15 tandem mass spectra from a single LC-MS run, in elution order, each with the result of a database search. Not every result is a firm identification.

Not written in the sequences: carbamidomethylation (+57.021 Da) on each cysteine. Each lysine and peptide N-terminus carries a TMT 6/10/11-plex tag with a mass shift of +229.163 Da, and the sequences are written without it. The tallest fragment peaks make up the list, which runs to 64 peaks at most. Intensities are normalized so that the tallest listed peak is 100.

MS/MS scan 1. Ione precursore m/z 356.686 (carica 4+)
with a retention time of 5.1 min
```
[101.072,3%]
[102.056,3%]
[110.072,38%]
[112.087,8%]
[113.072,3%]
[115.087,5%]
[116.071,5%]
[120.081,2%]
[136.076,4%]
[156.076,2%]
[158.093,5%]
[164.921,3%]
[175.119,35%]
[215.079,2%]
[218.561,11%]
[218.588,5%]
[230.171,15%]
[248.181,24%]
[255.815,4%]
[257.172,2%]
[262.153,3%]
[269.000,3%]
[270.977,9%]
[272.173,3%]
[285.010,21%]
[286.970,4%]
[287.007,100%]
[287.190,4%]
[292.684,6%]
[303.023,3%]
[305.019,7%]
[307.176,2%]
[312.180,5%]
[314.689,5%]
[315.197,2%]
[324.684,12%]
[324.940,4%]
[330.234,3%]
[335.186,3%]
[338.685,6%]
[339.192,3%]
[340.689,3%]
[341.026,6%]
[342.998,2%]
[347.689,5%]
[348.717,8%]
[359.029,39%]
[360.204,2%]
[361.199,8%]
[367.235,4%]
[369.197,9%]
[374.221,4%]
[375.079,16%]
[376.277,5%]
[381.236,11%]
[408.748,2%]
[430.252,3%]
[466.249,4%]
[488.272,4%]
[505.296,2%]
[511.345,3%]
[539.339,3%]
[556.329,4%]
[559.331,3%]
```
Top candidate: no peptide assigned

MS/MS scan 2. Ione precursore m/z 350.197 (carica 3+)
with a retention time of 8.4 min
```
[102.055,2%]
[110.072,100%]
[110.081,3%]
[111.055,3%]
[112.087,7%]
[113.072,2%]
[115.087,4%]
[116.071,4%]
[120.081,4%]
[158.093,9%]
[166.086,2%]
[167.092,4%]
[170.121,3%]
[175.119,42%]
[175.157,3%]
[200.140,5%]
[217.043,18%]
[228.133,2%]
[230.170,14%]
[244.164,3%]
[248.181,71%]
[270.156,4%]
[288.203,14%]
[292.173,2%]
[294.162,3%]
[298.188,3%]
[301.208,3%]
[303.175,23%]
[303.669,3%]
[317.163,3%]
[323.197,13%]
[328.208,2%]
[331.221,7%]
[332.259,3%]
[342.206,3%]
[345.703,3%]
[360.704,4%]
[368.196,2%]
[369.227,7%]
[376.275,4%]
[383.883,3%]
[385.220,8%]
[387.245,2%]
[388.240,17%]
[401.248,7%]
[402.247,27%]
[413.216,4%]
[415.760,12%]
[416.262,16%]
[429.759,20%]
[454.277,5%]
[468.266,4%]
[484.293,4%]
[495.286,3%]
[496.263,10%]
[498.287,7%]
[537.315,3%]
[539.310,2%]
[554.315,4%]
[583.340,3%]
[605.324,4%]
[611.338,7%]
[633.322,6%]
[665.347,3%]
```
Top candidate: MSGQQLR, probability 35%; alternatively SVCGQLR, probability 5%; alternatively another sequence or form, probability 60%
Another sequence also explains some of the peaks.
Annotated peaks for the leading candidate: 175.119 y1; 416.262 y3; 288.203 y2; 230.170 whole tag; 158.093 y1-NH3; 112.087 immonium R-NH3; 633.322 b4; 605.324 a4

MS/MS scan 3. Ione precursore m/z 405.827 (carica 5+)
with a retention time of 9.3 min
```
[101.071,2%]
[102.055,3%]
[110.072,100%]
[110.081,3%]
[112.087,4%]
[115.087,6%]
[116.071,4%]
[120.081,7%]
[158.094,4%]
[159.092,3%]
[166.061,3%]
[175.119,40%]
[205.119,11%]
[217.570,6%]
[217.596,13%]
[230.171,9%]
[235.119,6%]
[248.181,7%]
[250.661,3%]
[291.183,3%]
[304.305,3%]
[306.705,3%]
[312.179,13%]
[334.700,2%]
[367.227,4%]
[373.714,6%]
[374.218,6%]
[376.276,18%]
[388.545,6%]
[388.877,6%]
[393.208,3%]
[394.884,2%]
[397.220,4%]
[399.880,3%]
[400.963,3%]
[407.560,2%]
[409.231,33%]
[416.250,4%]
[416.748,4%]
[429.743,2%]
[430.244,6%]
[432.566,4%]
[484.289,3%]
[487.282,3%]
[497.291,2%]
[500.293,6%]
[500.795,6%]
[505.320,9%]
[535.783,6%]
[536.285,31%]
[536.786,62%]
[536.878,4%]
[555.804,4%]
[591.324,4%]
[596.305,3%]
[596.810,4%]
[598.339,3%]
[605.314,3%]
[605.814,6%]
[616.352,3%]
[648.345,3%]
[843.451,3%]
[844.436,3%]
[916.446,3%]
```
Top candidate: ITHSPHAHANPQEK, probability 85%; alternatively another sequence or form, probability 15%
Molecular formula: C83[13C]8H143N25[15N]2O25
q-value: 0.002
From protein: Ephrin-A1 (Efna1, P97553)
Order taken from the database: I1-H3, P5-H8, P11-Q12
Annotated peaks: 110.072 immonium H; 376.276 y1; 505.320 y2; 230.171 whole tag; 374.218 b5-H2O^2+; 432.566 b10^3+; 555.804 b8^2+; 591.324 b9^2+; 291.183 b3^2+; 648.345 b10^2+; 616.352 y3-NH3; 102.055 immonium E; 101.071 immonium Q; 334.700 b4^2+

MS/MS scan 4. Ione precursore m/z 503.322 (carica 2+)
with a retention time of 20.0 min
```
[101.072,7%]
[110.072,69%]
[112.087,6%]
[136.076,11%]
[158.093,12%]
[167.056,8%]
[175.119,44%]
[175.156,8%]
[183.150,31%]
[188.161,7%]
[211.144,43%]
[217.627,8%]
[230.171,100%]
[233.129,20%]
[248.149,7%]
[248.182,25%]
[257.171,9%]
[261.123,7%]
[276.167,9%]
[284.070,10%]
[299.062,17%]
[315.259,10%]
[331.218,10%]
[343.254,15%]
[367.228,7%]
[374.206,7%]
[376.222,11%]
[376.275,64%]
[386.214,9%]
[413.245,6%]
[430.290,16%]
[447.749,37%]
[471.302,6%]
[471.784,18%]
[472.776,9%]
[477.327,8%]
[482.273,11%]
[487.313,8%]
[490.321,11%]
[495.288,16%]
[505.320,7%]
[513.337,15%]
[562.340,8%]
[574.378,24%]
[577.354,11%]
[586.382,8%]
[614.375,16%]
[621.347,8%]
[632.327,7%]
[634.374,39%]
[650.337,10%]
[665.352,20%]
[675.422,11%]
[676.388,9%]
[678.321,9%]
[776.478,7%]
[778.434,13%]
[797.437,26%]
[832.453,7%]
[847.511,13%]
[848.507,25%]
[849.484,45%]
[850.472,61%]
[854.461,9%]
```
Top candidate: no reliable match

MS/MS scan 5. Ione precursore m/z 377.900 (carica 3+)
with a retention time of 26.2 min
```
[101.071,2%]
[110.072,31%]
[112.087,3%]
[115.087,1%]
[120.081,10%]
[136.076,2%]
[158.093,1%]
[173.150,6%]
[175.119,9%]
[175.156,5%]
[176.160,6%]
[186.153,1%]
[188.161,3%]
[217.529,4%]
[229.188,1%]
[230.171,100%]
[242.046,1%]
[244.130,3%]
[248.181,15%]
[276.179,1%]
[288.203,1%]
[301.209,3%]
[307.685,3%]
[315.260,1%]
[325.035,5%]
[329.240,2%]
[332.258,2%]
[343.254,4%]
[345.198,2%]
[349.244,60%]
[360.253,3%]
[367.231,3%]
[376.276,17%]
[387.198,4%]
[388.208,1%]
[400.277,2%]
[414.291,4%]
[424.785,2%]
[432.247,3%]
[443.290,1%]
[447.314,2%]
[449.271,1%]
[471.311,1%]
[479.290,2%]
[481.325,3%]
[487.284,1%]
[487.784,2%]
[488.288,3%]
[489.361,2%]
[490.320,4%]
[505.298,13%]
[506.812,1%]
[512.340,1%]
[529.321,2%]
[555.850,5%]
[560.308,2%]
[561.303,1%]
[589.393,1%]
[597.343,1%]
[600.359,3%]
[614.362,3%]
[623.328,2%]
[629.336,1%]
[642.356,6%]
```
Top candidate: no peptide assigned

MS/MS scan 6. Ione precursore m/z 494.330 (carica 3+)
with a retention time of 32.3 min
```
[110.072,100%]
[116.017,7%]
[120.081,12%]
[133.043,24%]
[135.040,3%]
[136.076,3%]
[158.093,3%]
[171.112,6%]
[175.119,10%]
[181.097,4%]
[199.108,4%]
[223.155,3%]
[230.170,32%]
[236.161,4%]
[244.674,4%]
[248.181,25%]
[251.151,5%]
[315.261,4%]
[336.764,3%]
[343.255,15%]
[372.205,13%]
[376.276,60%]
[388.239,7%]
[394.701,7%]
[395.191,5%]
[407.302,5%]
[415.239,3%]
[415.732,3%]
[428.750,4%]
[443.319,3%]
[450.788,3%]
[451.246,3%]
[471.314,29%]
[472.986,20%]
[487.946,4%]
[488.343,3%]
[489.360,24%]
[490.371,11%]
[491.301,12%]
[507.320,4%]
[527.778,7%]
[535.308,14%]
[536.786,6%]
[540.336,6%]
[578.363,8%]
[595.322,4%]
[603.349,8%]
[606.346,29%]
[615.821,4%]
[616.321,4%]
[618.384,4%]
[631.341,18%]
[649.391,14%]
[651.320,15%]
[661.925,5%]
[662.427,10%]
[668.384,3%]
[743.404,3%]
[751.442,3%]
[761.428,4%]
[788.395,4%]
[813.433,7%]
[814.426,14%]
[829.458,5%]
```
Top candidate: none found

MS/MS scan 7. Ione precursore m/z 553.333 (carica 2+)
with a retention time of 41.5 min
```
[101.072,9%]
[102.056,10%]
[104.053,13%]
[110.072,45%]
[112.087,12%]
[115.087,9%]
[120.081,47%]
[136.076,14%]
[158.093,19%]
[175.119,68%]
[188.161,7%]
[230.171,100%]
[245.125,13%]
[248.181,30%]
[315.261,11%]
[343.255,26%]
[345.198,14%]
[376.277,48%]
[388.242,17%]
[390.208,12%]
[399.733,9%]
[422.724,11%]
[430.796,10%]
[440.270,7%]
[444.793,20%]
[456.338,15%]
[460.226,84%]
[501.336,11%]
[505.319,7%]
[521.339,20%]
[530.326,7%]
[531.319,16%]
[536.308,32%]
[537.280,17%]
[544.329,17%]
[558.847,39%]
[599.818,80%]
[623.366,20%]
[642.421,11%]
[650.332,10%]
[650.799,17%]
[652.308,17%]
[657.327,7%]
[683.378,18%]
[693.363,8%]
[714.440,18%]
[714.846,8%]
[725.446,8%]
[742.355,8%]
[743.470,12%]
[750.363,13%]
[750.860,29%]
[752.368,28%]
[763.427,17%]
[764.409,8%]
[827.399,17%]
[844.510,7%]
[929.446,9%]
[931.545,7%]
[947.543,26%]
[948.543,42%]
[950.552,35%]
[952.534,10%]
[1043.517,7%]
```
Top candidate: LLWTTSR, probability 75%; alternatively another sequence or form, probability 25%
Annotated peaks: 230.171 whole tag; 175.119 y1; 343.255 b1; 158.093 y1-NH3; 544.329 precursor-H2O^2+; 456.338 b2; 245.125 y2-NH3; 112.087 immonium R-NH3; 743.470 b4; 315.261 a1; 642.421 b3; 650.332 y5; 725.446 b4-H2O; 844.510 b5; 931.545 b6

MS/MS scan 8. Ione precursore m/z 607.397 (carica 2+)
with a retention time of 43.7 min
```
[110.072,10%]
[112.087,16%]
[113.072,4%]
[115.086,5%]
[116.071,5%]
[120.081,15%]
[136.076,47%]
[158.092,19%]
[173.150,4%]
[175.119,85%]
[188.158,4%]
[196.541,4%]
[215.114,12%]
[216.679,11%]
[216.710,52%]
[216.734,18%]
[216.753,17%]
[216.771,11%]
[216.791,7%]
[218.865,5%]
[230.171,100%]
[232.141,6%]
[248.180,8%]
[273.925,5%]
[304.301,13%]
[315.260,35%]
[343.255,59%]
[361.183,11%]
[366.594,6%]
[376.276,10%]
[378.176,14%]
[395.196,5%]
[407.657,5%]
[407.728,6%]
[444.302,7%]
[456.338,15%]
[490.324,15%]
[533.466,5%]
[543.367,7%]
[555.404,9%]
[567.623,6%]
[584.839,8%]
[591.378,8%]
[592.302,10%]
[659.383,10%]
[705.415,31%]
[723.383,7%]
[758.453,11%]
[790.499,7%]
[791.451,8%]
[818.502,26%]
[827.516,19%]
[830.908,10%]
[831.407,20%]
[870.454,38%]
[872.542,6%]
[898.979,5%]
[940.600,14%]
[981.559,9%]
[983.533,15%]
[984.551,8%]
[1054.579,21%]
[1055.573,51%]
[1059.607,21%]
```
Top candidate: ILVGTNLVR, probability 80%; alternatively another sequence or form, probability 20%
Annotated peaks: 230.171 whole tag; 175.119 y1; 343.255 b1; 315.260 a1; 827.516 b6; 158.092 y1-NH3; 112.087 immonium R-NH3; 456.338 b2; 940.600 b7; 758.453 y7; 659.383 y6; 555.404 b3

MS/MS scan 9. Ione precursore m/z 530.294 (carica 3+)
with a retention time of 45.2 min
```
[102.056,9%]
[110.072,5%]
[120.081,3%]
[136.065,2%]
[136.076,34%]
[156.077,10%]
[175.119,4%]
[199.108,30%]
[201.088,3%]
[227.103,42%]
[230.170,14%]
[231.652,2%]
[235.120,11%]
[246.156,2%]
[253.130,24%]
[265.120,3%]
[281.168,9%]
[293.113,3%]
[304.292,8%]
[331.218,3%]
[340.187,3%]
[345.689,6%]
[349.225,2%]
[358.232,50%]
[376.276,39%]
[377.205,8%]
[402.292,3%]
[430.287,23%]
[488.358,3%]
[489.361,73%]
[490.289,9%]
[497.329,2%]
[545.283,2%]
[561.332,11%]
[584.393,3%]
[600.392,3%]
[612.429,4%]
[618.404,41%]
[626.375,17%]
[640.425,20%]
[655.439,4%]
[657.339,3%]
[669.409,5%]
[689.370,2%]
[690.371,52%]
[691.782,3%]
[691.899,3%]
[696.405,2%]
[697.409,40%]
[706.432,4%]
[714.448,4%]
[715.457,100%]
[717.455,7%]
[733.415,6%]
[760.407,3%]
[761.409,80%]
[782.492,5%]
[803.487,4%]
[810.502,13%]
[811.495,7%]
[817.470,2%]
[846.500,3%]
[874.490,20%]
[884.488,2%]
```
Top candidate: unidentified
Some peaks fit a peptide that may have been co-isolated: M[+15.9949]IAEAIPELK, 3+, precursor 530.32. Ions: 376.276 y1; 489.361 y2; 490.289 b2; 618.404 y3; 690.371 b4; 715.457 y4; 761.409 b5; 874.490 b6

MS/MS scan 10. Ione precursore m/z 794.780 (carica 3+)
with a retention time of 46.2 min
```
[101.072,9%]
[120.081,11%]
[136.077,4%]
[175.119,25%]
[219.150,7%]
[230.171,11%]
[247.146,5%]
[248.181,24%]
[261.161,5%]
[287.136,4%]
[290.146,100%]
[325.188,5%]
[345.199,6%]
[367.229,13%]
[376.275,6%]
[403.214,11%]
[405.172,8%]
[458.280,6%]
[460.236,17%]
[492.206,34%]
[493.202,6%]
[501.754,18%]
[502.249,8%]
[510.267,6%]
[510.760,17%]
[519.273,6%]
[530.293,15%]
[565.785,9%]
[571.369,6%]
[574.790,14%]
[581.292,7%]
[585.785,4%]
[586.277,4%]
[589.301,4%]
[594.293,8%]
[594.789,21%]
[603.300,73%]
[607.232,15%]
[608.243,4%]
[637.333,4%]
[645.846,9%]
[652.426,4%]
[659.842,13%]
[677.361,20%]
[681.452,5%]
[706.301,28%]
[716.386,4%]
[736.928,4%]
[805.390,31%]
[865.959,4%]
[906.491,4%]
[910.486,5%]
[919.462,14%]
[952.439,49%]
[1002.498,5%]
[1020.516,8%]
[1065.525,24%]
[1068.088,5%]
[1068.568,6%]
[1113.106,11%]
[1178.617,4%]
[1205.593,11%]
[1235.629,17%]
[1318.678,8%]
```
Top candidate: not identified

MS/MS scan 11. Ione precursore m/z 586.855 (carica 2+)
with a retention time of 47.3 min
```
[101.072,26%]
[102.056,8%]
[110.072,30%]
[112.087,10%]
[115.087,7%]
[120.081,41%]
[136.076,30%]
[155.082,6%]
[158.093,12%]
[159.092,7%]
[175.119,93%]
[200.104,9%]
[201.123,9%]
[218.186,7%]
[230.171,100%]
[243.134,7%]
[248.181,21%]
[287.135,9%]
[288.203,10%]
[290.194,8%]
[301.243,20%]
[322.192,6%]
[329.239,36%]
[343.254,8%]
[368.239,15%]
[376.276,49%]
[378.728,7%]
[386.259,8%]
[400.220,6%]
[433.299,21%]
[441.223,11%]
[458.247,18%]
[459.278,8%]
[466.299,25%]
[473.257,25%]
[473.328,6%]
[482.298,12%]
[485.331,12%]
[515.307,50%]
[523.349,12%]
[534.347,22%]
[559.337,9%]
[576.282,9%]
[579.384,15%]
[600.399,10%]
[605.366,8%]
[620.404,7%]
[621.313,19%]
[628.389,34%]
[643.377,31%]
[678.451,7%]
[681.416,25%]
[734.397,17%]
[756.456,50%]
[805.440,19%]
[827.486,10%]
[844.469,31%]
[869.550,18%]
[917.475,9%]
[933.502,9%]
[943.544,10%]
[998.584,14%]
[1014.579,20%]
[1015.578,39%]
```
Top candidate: VWQILER, probability 50%; alternatively another sequence or form, probability 50%
Annotated peaks: 230.171 whole tag; 175.119 y1; 756.456 b4; 329.239 b1; 643.377 b3; 844.469 y6; 101.072 immonium Q; 301.243 a1; 869.550 b5; 998.584 b6; 158.093 y1-NH3; 112.087 immonium R-NH3; 287.135 y2-NH3; 102.056 immonium E; 159.092 immonium W; 400.220 y3-NH3

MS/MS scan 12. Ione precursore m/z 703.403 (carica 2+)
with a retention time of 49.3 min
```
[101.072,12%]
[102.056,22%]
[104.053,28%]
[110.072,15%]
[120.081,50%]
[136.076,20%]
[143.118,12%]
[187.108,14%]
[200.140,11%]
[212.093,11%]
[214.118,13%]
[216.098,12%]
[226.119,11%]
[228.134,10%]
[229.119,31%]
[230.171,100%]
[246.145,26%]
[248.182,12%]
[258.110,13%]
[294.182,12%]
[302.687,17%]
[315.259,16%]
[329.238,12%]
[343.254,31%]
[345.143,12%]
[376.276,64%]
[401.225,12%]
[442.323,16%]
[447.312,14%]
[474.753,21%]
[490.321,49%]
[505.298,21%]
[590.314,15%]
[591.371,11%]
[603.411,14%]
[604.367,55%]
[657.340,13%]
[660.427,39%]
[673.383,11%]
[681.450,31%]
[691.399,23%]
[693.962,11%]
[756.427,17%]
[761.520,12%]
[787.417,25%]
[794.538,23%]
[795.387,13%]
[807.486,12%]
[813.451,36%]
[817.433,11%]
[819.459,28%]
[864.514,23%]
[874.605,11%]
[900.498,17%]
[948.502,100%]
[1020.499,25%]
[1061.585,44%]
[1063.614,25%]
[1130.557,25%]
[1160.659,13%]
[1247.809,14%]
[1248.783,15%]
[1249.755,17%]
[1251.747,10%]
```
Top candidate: QFVSQELVNL, probability 85%; alternatively another sequence or form, probability 15%
Molecular formula: C61[13C]4H105N14[15N]O19
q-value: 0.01
Order taken from the database: Q1-F2, N9-L10
Annotated peaks: 948.502 b6; 230.171 whole tag; 604.367 b3; 120.081 immonium F; 1061.585 b7; 229.119 y2-NH3; 819.459 b5; 246.145 y2; 691.399 b4; 102.056 immonium E; 505.298 b2; 1160.659 b8; 345.143 internal-SQE; 101.072 immonium Q; 673.383 b4-H2O; 228.134 y2-H2O

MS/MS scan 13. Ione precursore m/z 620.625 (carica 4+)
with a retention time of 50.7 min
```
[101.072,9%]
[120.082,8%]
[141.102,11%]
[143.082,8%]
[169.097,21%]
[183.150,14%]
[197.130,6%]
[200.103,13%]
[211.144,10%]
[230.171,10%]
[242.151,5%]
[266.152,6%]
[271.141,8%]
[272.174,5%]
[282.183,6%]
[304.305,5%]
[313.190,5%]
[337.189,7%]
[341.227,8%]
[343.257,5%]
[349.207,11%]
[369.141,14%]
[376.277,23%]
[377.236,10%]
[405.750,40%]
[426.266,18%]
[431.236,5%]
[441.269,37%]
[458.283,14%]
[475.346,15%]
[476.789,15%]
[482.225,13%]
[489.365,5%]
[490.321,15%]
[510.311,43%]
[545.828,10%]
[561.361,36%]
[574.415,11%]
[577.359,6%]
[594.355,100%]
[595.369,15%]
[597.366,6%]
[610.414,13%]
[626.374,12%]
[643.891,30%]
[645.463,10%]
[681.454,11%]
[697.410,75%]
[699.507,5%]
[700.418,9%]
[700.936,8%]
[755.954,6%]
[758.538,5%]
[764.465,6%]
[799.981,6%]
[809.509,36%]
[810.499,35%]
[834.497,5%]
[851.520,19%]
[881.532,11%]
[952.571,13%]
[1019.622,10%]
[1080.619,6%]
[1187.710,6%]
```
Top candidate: LDPAALAAQLVPAPAPAAALRPR, probability 90%
Molecular formula: C110[13C]4H192N31[15N]O29
Order taken from the database: P3-A4, P14-A15, P16-R21, P22-R23
Annotated peaks: 594.355 y12^2+; 697.410 b5; 510.311 y10^2+; 810.499 b6; 643.891 y13^2+; 169.097 internal-PA; 851.520 y8; 426.266 y8^2+; 595.369 y5-NH3; 458.283 b2; 200.103 internal-AQ; 952.571 b8; 626.374 b4; 881.532 b7; 141.102 internal-PA-CO; 230.171 whole tag; 545.828 y11^2+; 1019.622 y10; 101.072 immonium Q; 271.141 internal-AAQ; 143.082 internal-AA; 337.189 internal-PAPA; 764.465 y15^2+; 799.981 y16^2+; 1080.619 b9; 266.152 internal-PAP; 755.954 y15-NH3^2+; 197.130 internal-VP; 1187.710 y12; 242.151 internal-QL; 834.497 y8-NH3; 272.174 y2; 313.190 internal-AQL; 343.257 b1

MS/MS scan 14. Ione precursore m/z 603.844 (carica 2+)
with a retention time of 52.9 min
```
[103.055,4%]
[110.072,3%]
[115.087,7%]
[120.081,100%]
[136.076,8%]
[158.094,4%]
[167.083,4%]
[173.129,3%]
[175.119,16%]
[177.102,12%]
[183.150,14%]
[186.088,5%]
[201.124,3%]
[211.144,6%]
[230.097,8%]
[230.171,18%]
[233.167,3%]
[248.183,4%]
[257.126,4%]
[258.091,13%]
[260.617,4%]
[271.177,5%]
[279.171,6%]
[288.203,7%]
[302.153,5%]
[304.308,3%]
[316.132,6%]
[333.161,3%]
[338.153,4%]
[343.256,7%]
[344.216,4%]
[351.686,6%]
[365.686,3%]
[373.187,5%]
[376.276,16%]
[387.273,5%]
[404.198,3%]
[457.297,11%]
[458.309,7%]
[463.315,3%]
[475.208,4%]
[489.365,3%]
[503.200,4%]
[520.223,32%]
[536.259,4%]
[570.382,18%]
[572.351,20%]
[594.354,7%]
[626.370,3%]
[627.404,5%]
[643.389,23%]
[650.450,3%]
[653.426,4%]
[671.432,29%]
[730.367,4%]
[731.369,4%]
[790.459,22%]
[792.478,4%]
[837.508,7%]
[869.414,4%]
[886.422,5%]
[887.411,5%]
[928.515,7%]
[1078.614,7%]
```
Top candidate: unidentified

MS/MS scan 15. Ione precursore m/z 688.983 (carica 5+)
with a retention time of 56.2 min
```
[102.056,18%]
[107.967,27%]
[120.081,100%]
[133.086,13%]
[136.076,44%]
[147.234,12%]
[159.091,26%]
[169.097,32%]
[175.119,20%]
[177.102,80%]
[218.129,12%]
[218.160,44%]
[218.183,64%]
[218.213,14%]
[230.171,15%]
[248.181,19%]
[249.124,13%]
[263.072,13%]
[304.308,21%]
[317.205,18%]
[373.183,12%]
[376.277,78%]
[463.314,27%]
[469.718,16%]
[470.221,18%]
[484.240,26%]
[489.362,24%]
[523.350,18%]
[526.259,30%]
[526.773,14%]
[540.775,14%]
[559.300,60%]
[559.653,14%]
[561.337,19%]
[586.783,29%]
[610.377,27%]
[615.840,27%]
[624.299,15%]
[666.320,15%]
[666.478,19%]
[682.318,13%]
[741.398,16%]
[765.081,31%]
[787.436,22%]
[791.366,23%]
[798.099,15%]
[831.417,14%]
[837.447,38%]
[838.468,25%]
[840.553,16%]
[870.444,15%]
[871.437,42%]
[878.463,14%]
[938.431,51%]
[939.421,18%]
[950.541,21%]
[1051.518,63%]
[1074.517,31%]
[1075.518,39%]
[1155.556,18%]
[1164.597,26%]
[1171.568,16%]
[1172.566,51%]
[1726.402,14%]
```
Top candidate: none found

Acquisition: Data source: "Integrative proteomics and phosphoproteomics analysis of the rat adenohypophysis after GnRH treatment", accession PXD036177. This sample is of Rattus norvegicus origin. Sample conditions: material: adenohypophysis; multiplexed conditions: negative control and GnRH (gonadorelin) treated. The digestion used trypsin. Acquisition: HCD on Q Exactive HF.